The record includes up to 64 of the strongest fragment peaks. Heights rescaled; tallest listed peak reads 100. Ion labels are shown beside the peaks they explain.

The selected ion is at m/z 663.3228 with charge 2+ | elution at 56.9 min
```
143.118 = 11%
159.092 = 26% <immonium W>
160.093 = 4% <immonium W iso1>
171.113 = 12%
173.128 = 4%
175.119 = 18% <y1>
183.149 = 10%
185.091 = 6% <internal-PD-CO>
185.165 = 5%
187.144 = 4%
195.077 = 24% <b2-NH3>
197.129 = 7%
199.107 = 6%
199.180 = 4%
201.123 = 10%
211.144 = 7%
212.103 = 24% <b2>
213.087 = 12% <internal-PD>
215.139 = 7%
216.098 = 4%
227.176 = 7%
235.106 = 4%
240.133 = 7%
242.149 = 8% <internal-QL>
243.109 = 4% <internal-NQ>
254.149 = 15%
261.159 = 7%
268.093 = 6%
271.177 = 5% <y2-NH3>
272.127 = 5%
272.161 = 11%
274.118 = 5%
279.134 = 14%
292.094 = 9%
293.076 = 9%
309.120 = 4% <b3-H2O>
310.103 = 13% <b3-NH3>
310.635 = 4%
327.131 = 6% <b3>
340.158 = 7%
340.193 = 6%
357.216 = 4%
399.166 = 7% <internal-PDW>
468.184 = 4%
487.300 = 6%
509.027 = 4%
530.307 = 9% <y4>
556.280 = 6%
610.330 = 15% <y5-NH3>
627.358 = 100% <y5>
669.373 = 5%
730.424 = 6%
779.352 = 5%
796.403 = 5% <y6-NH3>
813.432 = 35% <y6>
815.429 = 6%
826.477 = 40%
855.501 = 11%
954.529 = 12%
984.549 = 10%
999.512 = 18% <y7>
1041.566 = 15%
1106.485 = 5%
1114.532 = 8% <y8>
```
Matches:
#1 NPDWWPNQLR (very strong)
Modifications: none | Molecular formula: C61H84N18O16 | Error: -0.2 ppm | Taxon: Madurella mycetomatis | Observed mass: 1324.631 Da | Order taken from the database: N1-P2, N7-L9

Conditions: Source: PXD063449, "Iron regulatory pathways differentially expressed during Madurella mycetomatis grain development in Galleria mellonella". The sample material stems from Madurella mycetomatis. The sample: strain: MM55; material: mycelia; treatment: iron limitation; time: 7 days; medium: iron-deplete yeast nitrogen base with glucose and glutamine, pH 6.5; extract: SDS lysate, FASP tryptic digest. Cleavage enzyme: trypsin. Spectra were recorded on Q Exactive using HCD fragmentation.